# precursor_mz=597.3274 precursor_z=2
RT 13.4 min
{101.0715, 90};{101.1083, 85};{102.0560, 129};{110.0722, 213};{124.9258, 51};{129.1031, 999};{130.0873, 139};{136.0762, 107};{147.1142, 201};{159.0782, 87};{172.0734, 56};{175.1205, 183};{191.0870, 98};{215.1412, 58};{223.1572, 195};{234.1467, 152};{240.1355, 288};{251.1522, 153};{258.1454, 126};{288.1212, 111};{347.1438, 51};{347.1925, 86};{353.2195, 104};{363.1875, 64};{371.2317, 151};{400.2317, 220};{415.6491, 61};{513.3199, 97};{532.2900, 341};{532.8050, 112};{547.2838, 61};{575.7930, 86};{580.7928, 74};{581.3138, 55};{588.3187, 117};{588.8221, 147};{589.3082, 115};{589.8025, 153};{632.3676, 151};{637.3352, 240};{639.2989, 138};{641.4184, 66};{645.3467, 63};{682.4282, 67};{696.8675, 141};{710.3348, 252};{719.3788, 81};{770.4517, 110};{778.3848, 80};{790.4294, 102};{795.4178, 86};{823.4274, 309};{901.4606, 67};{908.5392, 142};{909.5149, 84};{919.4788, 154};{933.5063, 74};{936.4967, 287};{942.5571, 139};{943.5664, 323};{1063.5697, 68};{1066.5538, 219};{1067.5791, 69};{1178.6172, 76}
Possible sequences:
* EKLLAYEAEK [firm, 99%]
Modifications: none | Molecular formula: C54H88N12O18 | Calculated monoisotopic mass: 1192.6340 Da | Mass error: +5.3 ppm | Share of listed intensity explained: 43% | Bonds covered: 7 of 9 | Observed mass: 1192.640 Da
Annotated peaks: 147.1142 -> y1, 347.1925 -> y3, 639.2989 -> y5, 710.3348 -> y6, 823.4274 -> y7, 936.4967 -> y8, 532.8050 -> y9²⁺, 258.1454 -> b2, 371.2317 -> b3, 129.1031 -> y1-H2O, 130.0873 -> y1-NH3, 919.4788 -> y8-NH3, 240.1355 -> b2-H2O, 353.2195 -> b3-H2O, 901.4606 -> b8-NH3, 102.0560 -> a1, 588.3187 -> parent-H2O²⁺, 588.8221 -> parent-NH3²⁺, 101.1083 -> immonium K, 136.0762 -> immonium Y

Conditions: The sample derives from Acididesulfobacillus acetoxydans. Acididesulfobacillus acetoxydans, an acidophilic sulfate reducer, was grown with nitrate or sulfate as electron acceptor to find enzymes of dissimilatory nitrate reduction to ammonium. Comparative proteomics of four biological replicates per condition was performed. Sample details: strain: DSM 29876; material: cells; medium: anoxic basal medium with glycerol and yeast extract; time: mid-exponential phase; treatment: nitrate as electron acceptor (20 mM nitrate). Protein digestion was performed with trypsin. For these measurements the instrument was Orbitrap Exploris 480 and fragmentation was done by HCD.